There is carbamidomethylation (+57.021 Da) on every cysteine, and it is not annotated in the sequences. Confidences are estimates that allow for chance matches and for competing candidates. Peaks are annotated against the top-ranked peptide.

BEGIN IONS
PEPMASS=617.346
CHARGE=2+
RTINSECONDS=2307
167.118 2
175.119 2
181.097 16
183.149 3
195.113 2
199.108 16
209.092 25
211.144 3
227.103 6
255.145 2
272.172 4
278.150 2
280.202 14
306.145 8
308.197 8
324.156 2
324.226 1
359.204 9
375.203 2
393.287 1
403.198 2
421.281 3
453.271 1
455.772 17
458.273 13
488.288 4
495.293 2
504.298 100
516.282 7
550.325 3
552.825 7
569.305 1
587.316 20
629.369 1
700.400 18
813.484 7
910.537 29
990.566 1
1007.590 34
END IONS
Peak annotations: {"504.298": "y9++", "1007.590": "y9", "910.537": "y8", "209.092": "b2-H2O", "587.316": "y5", "700.400": "y6", "455.772": "y8++", "199.108": "a2", "458.273": "y4", "359.204": "y3", "306.145": "b3-H2O", "308.197": "int(PPL)", "552.825": "y10++", "813.484": "y7", "516.282": "b5-H2O", "227.103": "b2", "272.172": "y2", "211.144": "int(PL)", "550.325": "int(PPLLE)", "183.149": "int(PL-CO)", "421.281": "int(PPLL)", "255.145": "y2-NH3", "324.156": "b3", "195.113": "int(PP)", "403.198": "b4-H2O", "167.118": "int(PP-CO)", "495.293": "y9-H2O++", "175.119": "y1", "629.369": "b6-H2O", "990.566": "y9-NH3", "324.226": "int(PLL)", "453.271": "int(PLLE)", "569.305": "y5-H2O"}
Peptide candidates: {"EPPPLLEVSPR": "99%"}
Modified residues: none | Molecular formula: C56H92N14O17 | Monoisotopic mass: 1232.6765 Da | Measured neutral mass: 1232.677 Da | Stretches of unproven order: none

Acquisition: Conditions of this sample: run type: standard. The fragmentation method was HCD. Sample: chemically synthesised peptides.